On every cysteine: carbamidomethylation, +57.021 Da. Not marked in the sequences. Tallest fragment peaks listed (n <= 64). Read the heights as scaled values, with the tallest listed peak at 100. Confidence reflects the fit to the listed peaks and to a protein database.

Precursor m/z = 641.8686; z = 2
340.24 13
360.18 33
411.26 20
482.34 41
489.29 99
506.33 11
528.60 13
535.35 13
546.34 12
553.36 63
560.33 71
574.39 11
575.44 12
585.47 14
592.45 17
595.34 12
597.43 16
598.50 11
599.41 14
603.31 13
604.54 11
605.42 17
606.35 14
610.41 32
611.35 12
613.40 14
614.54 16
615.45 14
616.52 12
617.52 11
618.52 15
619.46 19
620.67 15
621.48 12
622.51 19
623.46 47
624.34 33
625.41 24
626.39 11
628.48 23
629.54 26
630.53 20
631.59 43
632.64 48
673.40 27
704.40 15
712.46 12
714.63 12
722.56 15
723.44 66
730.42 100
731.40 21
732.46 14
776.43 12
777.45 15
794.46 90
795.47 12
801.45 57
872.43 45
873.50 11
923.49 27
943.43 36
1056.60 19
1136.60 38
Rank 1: [Acetyl]-AILAAAGIAENVK (probable)
Mods: acetylation on the N-terminus
Elemental formula: C57H99N15O18
Monoisotopic mass: 1281.7293 Da
Intensity explained: 61%
Stretches of unproven order: N11-V12
Peak annotations: 730.42 = y7, 489.29 = y4, 794.46 = b9, 560.33 = y5, 723.44 = b8, 553.36 = b6, 801.45 = y8, 632.64 = p-H2O²⁺, 872.43 = y9, 482.34 = b5, 1136.60 = b12, 943.43 = y10, 360.18 = y3, 610.41 = b7, 923.49 = b10, 673.40 = y6, 731.40 = y7 M+1, 411.26 = b4, 1056.60 = y11, 585.47 = y12²⁺, 340.24 = b3, 535.35 = b6-H2O, 776.43 = b9-H2O, 611.35 = b7 M+1, 795.47 = b9 M+1, 873.50 = y9 M+1

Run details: Digestion enzyme: trypsin. Note that the instrument was LTQ Orbitrap Velos. Fragment m/z values are accurate only to about 0.5.